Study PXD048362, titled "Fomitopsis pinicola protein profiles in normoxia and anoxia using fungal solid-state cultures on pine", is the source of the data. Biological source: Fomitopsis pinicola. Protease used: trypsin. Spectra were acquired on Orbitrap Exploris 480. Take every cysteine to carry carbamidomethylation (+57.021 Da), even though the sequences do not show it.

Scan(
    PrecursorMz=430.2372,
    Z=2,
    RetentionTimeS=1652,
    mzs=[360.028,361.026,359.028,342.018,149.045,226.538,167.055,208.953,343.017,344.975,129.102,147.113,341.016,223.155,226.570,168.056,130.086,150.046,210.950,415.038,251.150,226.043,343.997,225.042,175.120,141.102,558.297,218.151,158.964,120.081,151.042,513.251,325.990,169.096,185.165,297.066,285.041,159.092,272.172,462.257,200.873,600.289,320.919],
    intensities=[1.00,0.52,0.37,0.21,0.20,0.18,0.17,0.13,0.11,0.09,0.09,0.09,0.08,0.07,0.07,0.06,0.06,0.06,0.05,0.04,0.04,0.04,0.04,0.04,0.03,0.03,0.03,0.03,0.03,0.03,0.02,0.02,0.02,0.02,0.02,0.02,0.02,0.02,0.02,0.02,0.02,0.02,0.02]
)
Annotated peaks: y1 147.11, y4 462.26, b2 251.15, b4 513.25, b5 600.29, y1-18 129.10, y1-17 130.09, a2 223.16, imm F 120.08
Interpretation: HIFDSIK 0.90
Theoretical neutral mass: 858.4600 Da
Residues whose order the peaks leave open: H1-I2